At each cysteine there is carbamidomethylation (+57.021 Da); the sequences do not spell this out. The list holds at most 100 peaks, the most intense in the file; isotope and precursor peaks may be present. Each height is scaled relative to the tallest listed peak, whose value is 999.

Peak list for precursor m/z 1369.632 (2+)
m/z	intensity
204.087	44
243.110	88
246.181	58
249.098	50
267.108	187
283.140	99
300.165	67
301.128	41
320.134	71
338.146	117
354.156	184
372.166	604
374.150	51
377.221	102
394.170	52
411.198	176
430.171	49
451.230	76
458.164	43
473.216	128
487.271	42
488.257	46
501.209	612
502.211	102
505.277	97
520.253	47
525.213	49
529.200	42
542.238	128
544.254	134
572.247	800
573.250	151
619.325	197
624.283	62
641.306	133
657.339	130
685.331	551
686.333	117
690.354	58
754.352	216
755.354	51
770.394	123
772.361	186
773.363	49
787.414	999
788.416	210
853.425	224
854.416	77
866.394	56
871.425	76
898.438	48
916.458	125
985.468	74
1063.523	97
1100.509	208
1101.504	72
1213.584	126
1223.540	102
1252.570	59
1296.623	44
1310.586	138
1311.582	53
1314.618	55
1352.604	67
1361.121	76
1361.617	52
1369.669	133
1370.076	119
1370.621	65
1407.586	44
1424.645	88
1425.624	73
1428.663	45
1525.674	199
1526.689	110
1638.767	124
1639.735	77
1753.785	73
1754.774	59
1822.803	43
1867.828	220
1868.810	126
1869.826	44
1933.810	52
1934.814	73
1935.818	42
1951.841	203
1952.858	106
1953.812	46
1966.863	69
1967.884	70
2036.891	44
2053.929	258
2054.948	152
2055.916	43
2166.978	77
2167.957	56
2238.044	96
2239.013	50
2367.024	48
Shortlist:
1. AYHEALSVNDITNSCFEPANQMVK 0.99
Modifications: only the fixed ones; Molecular formula: C117H180N32O40S2; Calculated mass: 2737.2476 Da; Backbone bonds with an ion: 21 of 23; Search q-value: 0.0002; Measured neutral mass: 2737.249 Da; Residues whose order the peaks leave open: A1-Y2, V23-K24
Peaks accounted for: internal-NQ 243.110, y(2) 246.181, internal-HE-H2O 249.098, internal-HE 267.108, internal-PAN 283.140, internal-YH 301.128, internal-HEA-H2O 320.134, internal-HEA 338.146, b(3)-H2O 354.156, b(3) 372.166, internal-NQM 374.150, y(3) 377.221, internal-PANQ 411.198, internal-YHE 430.171, internal-HEAL 451.230, a(4) 473.216, y(4)-H2O 487.271, y(4)-NH3 488.257, b(4) 501.209, b(4) M+1 502.211, y(4) 505.277, internal-PANQM 542.238, a(5) 544.254, b(5) 572.247, b(5) M+1 573.250, y(5) 619.325, internal-PANQMV 641.306, a(6) 657.339, b(6) 685.331, b(6) M+1 686.333, y(6) 690.354, b(7)-H2O 754.352, b(7)-H2O M+1 755.354, y(7)-NH3 770.394, b(7) 772.361, b(7) M+1 773.363, y(7) 787.414, y(7) M+1 788.416, b(8)-H2O 853.425, b(8) 871.425, y(8)-H2O 898.438, y(8) 916.458, b(9) 985.468, y(9) 1063.523, b(10) 1100.509, b(10) M+1 1101.504, b(11) 1213.584, y(10) 1223.540, y(22)^2 1252.570, b(12)-H2O 1296.623, y(11) 1310.586, y(11) M+1 1311.582, b(12) 1314.618, parent-NH3^2 1361.121, parent-NH3^2 M+1 1361.617, y(12)-NH3 1407.586, y(12) 1424.645, b(13) 1428.663, y(13) 1525.674, y(13) M+1 1526.689, y(14) 1638.767, y(15) 1753.785, y(15) M+1 1754.774, b(16) 1822.803, y(16) 1867.828, b(17)-H2O 1933.810, b(17)-NH3 1934.814, b(17)-NH3 M+1 1935.818, b(17) 1951.841, b(17) M+1 1952.858, y(17) 1966.863, y(18)-NH3 2036.891, y(18) 2053.929, y(18) M+1 2054.948, y(19) 2166.978, y(20) 2238.044

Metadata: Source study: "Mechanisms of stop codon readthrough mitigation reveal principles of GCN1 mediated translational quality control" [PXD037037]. Organisms in this study: Caenorhabditis elegans and Homo sapiens. For digestion, trypsin was used. Run on Q Exactive HF, fragmented with HCD.